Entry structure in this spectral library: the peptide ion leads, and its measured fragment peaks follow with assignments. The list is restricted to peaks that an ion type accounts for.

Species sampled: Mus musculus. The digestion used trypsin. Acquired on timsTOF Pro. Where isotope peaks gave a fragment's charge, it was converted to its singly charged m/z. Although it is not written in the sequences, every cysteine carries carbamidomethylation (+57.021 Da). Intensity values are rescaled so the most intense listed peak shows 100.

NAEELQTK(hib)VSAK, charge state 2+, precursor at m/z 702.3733
305.183 -- 35 = y3
315.124 -- 29 = b3
330.132 -- 16 = int AEE
404.249 -- 29 = y4
426.170 -- 6 = b4-H2O
444.175 -- 10 = b4
480.792 -- 9 = y8++
540.231 -- 15 = b5-NH3
618.384 -- 27 = y5
636.346 -- 9 = y11-H2O++
685.311 -- 25 = b6
719.431 -- 100 = y6
786.366 -- 19 = b7
830.468 -- 22 = y7-NH3
847.487 -- 91 = y7
960.572 -- 94 = y8
983.470 -- 5 = b8-NH3
1000.509 -- 24 = b8
1089.621 -- 85 = y9
1099.572 -- 14 = b9
1186.585 -- 8 = b10
1218.665 -- 47 = y10
1240.599 -- 5 = b11-NH3
Conf.: 90%

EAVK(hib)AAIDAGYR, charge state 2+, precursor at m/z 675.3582
292.127 -- 1 = int AGY
395.204 -- 3 = y3
466.241 -- 7 = y4
486.293 -- 1 = a4
496.277 -- 15 = b4-H2O
514.287 -- 7 = b4
557.330 -- 2 = a5
567.315 -- 7 = b5-H2O
581.267 -- 18 = y5
585.324 -- 7 = b5
610.832 -- 3 = y11++
638.349 -- 7 = b6-H2O
656.359 -- 4 = b6
694.352 -- 22 = y6
751.432 -- 1 = b7-H2O
765.389 -- 24 = y7
769.444 -- 2 = b7
836.428 -- 55 = y8
884.472 -- 2 = b8
1050.558 -- 20 = y9
1149.631 -- 19 = y10
1349.708 -- 100 = p
Conf.: 90%

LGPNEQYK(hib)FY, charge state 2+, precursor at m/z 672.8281
329.149 -- 38 = y2
341.146 -- 1 = int PNE
362.206 -- 3 = int K(hib)F
365.181 -- 2 = b4-NH3
378.204 -- 4 = int YK(hib)
382.209 -- 2 = b4
483.255 -- 3 = a5
494.222 -- 3 = b5-NH3
506.262 -- 3 = int QYK(hib)
511.254 -- 3 = b5
525.270 -- 2 = y3-H2O
543.279 -- 17 = y3
621.302 -- 4 = b6-H2O
622.276 -- 2 = b6-NH3
635.300 -- 3 = int EQYK(hib)
639.309 -- 18 = b6
653.331 -- 2 = int QYK(hib)F
706.341 -- 10 = y4
784.365 -- 4 = b7-H2O
785.347 -- 10 = b7-NH3
802.375 -- 41 = b7
834.399 -- 2 = y5
846.401 -- 3 = int PNEQYK(hib)
998.491 -- 15 = b8-H2O
999.476 -- 24 = b8-NH3
1016.504 -- 100 = b8
1135.573 -- 2 = a9
1145.543 -- 2 = b9-H2O
1146.552 -- 3 = b9-NH3
1163.575 -- 31 = b9
Conf.: 90%

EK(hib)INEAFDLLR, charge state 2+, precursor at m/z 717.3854
344.183 -- 5 = b2
401.285 -- 2 = y3
439.254 -- 2 = b3-H2O
457.262 -- 2 = b3
516.312 -- 11 = y4
652.863 -- 3 = y10++
663.379 -- 14 = y5
682.342 -- 5 = b5-H2O
700.354 -- 7 = b5
734.418 -- 14 = y6
753.381 -- 3 = b6-H2O
771.390 -- 1 = b6
863.457 -- 7 = y7
900.447 -- 1 = b7-H2O
960.475 -- 2 = y8-NH3
977.504 -- 12 = y8
978.511 -- 14 = y8 isotope
1090.592 -- 26 = y9
1433.762 -- 100 = p
Conf.: 90%